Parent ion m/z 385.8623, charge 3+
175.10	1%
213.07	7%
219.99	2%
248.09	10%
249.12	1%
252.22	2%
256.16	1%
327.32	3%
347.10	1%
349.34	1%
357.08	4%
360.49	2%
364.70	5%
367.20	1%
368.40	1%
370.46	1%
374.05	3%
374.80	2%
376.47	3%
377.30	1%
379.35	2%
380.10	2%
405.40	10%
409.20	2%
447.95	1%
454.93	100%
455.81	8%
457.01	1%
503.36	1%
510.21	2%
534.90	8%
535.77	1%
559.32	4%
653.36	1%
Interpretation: SC[Carbamidomethyl]VRPFFSR
Estimated probability: 0.99
Modifications: carbamidomethylation on C2
Molecular formula: C51H78N16O13S
Theoretical neutral mass: 1154.5655 Da
Precursor error: -0.4 ppm
Bond coverage: 5 of 8
Measured neutral mass: 1154.565 Da
Residues the ladder does not order: P5-F6, F7-R9
Fragment assignments:
454.93,y7²⁺
248.09,b2
405.40,y6²⁺
534.90,y8²⁺
357.08,y8³⁺
374.05,b6²⁺
327.32,y5²⁺
252.22,b4²⁺
219.99,a2

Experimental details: The sample was obtained from Magallana gigas. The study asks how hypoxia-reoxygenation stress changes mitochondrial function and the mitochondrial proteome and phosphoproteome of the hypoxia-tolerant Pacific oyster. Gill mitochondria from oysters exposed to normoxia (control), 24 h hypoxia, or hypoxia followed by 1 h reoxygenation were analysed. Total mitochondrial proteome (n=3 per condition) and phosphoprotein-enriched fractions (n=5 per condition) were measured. Sample details: material: gill mitochondria; extract: phosphoprotein-enriched mitochondrial proteins. Digestion of the proteins employed trypsin. Low-resolution MS/MS; allow 0.5 m/z on fragment masses.